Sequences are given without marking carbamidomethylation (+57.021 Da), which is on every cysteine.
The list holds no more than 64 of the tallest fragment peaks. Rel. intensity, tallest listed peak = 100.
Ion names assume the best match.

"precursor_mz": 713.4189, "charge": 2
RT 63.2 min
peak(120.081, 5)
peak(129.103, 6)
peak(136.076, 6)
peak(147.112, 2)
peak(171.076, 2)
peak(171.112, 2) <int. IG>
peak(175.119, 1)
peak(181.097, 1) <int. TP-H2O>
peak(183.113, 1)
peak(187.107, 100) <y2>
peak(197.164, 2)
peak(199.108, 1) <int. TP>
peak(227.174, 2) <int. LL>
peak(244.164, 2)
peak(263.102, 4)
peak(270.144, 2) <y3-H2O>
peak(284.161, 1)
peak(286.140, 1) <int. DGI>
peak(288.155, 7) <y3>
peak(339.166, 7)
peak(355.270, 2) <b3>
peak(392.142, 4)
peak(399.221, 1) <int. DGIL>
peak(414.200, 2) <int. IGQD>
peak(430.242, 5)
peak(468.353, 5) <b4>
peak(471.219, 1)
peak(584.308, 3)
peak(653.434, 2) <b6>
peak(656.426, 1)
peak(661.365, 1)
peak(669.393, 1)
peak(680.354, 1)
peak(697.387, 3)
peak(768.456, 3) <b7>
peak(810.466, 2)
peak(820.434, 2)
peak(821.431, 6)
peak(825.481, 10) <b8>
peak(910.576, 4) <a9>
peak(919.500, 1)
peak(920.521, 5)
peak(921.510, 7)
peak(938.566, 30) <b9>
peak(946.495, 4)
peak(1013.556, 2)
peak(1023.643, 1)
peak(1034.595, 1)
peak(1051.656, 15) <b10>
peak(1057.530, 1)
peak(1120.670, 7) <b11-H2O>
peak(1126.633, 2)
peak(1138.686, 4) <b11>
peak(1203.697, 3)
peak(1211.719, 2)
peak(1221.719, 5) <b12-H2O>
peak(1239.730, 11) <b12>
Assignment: KLLIGQDGILSTPA
Conf.: 99%
PTMs: none
Chemical formula: C64H112N16O20
Error: -0.4 ppm
Cleavages seen: 9 of 13
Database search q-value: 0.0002
Protein match: Phosphoglucomutase (SMACR_04221, A0A8S8ZTC5)
Location: 82-95
Organism: Sordaria macrospora
Measured neutral mass: 1424.823 Da

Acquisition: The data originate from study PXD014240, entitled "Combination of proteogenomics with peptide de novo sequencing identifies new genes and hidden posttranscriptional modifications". The sample under study is from Sordaria macrospora. Sample conditions: strain: R19027 (wild type); genotype: wild type; genome: PRJNA391581; material: mycelium; time: 7 days; medium: BMM liquid medium; method: trypsin digestion, pH 8. The digest was prepared with trypsin.